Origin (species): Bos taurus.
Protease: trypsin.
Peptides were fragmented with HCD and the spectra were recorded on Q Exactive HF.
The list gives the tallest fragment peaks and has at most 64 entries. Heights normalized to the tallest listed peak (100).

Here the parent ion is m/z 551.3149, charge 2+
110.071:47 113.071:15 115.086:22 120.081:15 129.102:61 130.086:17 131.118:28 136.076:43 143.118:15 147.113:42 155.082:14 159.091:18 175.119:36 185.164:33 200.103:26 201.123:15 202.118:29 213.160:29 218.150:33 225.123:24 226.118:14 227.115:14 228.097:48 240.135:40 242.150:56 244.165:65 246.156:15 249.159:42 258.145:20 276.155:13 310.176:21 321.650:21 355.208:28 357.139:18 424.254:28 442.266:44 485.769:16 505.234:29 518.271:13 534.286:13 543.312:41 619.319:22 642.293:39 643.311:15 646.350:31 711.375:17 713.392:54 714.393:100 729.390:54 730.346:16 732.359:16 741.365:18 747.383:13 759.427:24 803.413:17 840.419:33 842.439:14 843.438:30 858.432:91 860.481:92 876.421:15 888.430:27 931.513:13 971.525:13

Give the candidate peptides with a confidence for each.
- LQTLNTNVAK (high, 99%)

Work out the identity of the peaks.
147.11 -> y(1), 218.15 -> y(2), 646.35 -> y(6), 860.48 -> y(8), 242.15 -> b(2), 129.10 -> y(1)-H2O, 130.09 -> y(1)-NH3, 201.12 -> y(2)-NH3, 258.15 -> y(5)-NH3^2, 485.77 -> y(9)-H2O^2, 225.12 -> b(2)-NH3
Likely interfering peptide: LYKEELEQTYHAK [z=3] - 355.21 -> y(3), 518.27 -> y(4), 619.32 -> y(5), 876.42 -> y(7)